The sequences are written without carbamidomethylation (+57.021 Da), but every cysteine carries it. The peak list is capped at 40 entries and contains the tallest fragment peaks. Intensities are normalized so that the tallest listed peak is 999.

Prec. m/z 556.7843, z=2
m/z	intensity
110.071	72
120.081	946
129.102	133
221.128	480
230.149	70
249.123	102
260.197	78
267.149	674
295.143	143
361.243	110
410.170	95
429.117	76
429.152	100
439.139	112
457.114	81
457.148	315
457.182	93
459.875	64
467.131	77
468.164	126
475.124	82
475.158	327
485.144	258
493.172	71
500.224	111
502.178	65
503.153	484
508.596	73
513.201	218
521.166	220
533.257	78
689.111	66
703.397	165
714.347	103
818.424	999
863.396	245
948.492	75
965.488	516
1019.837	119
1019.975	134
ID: FFDLNDTKL (secure)
Mods: none
Calculated monoisotopic mass: 1111.5550 Da
Error: -0.8 ppm
Intensity explained: 45%
Cleavages seen: 5 of 8
Protein: Katanin-interacting protein (KATNIP, O60303)
Protein's organism: Homo sapiens
Fragment annotation: y2 260.197, y3 361.243, y6 703.397, y7 818.424, y8 965.488, b2 295.143, b3 410.170, a2 267.149, int. TK 230.149, F immonium 120.081

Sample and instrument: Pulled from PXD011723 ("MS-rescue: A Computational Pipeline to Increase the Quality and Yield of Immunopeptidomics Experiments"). The sample is from Homo sapiens. Conditions of this sample: strain: Jurkat; material: cells; health: T-cell acute lymphoblastic leukemia; treatment: lysis with Triton X-100; dose: 0.113% (w/v); detergent concentration: high relative to critical micelle concentration; extract: HLA class I immunoprecipitation (W6/32); fraction: pooled odd fractions. No protease was used to prepare these peptides. The measurements were made on Orbitrap Fusion Lumos.